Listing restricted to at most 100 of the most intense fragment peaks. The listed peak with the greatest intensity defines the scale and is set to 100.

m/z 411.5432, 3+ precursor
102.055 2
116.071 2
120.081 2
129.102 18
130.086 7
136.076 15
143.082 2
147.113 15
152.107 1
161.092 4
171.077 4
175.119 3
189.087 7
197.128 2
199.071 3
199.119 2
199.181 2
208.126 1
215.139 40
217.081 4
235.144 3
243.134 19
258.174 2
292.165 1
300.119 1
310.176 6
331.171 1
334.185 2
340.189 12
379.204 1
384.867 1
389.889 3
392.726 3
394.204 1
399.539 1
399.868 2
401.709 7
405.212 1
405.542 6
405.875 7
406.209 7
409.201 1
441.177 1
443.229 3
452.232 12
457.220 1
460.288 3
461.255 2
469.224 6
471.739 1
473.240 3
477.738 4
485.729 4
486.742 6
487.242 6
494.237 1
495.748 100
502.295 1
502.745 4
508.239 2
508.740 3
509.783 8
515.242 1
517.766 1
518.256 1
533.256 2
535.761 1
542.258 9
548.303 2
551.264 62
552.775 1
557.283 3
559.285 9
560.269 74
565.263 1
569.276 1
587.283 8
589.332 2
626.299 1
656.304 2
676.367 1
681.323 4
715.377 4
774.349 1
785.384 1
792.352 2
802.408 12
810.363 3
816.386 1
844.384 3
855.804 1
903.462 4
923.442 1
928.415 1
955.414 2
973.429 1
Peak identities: y1 = 147.113, y2 = 310.176, y3 = 473.240, y4 = 587.283, y5 = 715.377, y6 = 802.408, y6++ = 401.709, y7 = 903.462, y7++ = 452.232, y8++ = 495.748, y9++ = 560.269, b2 = 243.134, b8 = 923.442, y1-H2O = 129.102, y1-NH3 = 130.086, y2-H2O = 292.165, y4-H2O = 569.276, y6-NH3 = 785.384, y7-H2O++ = 443.229, y8-H2O++ = 486.742, y9-H2O++ = 551.264, a2 = 215.139, precursor-H2O+++ = 405.542, internal ST-CO = 161.092, internal ST-H2O = 171.077, internal ST = 189.087, internal ES-H2O = 199.071, internal ES = 217.081, internal KNY = 406.209, internal NYY = 441.177, imm. E = 102.055, imm. Y = 136.076, precursor-H2O+++ M+1 = 405.875, y8-H2O++ M+1 = 487.242
Proposed sequence: LESTSKNYYK
P(correct): 0.99
PTMs: none
Elemental formula: C55H85N13O19
Calculated mass: 1231.6085 Da
Share of listed intensity explained: 76%
Cleavages seen: 9 of 9

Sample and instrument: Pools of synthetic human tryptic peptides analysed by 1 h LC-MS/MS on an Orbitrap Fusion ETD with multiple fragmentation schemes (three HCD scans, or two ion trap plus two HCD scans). Experimental condition: run type: standard. Dissociation method: HCD. Material: synthetic peptides.